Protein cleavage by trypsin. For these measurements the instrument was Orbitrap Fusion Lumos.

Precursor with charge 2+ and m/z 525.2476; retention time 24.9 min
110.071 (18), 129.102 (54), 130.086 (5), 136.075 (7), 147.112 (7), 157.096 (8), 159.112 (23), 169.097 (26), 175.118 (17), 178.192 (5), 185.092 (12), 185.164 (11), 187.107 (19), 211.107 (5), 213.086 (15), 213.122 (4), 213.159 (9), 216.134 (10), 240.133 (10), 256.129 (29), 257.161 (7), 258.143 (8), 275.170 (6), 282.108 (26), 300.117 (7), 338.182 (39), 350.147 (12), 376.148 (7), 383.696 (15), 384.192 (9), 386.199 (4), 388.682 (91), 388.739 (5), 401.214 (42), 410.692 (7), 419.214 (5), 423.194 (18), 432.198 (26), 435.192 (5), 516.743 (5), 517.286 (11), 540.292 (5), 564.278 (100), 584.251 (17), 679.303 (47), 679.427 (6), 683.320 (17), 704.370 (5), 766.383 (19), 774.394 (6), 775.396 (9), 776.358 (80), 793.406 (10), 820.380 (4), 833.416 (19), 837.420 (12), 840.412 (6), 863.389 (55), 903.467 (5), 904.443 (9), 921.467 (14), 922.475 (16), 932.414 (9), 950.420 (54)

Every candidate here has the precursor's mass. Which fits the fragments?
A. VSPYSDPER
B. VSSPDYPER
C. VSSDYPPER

Selected: B, VSSPDYPER. Matched b and y fragment ions: 6 for A, 10 for B and 8 for C.

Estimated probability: 0.99
Annotated peaks:
imm Y	136.075
SP-CO internal	157.096
a2	159.112
b2-H2O	169.097
y1	175.118
SP internal	185.092
b2	187.107
PD internal	213.086
b3-H2O	256.129
SPD-H2O internal	282.108
SPD internal	300.117
PDY internal	376.148
y3-NH3	384.192
y6++	388.682
y3	401.214
y7-H2O++	423.194
y7++	432.198
y4	564.278
y5	679.303
y6	776.358
y7	863.389
y8-H2O	932.414
y8	950.420